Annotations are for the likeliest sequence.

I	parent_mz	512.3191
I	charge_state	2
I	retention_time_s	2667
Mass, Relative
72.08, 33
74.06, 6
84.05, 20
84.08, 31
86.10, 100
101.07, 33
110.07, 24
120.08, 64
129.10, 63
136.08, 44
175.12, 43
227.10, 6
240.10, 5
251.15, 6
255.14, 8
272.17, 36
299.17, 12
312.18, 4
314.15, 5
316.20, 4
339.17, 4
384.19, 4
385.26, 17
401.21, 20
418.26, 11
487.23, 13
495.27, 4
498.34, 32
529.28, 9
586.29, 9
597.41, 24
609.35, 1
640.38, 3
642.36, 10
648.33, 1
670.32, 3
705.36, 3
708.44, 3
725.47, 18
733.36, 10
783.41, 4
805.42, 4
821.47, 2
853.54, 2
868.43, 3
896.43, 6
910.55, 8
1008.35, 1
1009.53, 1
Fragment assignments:
mz,ion
72.08,imm(V)
84.05,imm(Q-NH3)
86.10,imm(L/I)
101.07,imm(Q)
175.12,y1
255.14,y2-NH3
272.17,y2
299.17,b3
314.15,internal GQQ
385.26,y3
498.34,y4
597.41,y5
708.44,y6-NH3
725.47,y6
910.55,y8
Proposed peptide: LGQQVIIPR (99%)
Monoisotopic mass: 1022.6237 Da | Mass error: -0.0 ppm | Share of listed intensity explained: 51% | Backbone bonds with an ion: 7 of 8 | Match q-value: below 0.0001 | From protein: Ubiquitin carboxyl-terminal hydrolase 37 (Usp37, Q8C0R0) | Measured neutral mass: 1022.624 Da | Residues the ladder does not order: G2-Q3

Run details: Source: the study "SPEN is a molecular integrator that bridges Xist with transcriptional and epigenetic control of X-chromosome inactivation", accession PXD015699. Sample source (organism): Mus musculus. Conditions of this sample: material: nuclear extract; extract: GFP-trap immunoprecipitate. The protease here was trypsin. Tandem mass spectra were obtained on Q Exactive HF-X by means of HCD fragmentation.